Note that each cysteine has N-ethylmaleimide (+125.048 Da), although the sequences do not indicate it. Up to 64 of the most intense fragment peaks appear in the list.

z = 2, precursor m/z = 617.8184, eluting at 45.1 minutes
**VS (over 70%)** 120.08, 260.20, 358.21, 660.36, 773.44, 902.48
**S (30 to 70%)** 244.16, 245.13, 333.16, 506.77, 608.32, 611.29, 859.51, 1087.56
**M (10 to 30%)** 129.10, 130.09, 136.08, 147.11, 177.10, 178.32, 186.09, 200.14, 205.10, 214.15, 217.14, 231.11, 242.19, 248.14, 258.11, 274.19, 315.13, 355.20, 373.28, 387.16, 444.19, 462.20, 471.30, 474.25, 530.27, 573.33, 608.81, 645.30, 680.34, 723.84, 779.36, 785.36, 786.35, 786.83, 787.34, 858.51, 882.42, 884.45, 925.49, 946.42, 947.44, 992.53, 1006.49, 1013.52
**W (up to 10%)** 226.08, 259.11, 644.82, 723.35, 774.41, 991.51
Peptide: FGQELSVTEPK
How sure: 99%
Modified residues: none; Theoretical neutral mass: 1233.6241 Da; Mass error: -1.5 ppm; Cleavages seen: 9 of 10
Peaks accounted for: 902.48 -> y(8), 660.36 -> y(6), 773.44 -> y(7), 120.08 -> imm(F), 244.16 -> y(2), 1087.56 -> y(10), 506.77 -> y(9)-H2O++, 333.16 -> b(3), 573.33 -> y(5), 147.11 -> y(1), 608.81 -> precursor-H2O++, 462.20 -> b(4), 129.10 -> y(1)-H2O, 474.25 -> y(4), 444.19 -> b(4)-H2O, 205.10 -> b(2), 186.09 -> GQ internal, 355.20 -> y(3)-H2O, 130.09 -> y(1)-NH3, 177.10 -> a(2), 1013.52 -> y(9)-NH3, 315.13 -> GQE internal, 258.11 -> QE internal

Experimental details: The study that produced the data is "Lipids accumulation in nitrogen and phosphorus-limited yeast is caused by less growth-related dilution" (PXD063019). Species listed for the study: Yarrowia lipolytica and Rhodotorula toruloides. Conditions of this sample: strain: IFO0880; material: cells; method: label-free data-dependent acquisition, Orbitrap Fusion Lumos. Proteolysis: trypsin. Fragmentation method: HCD.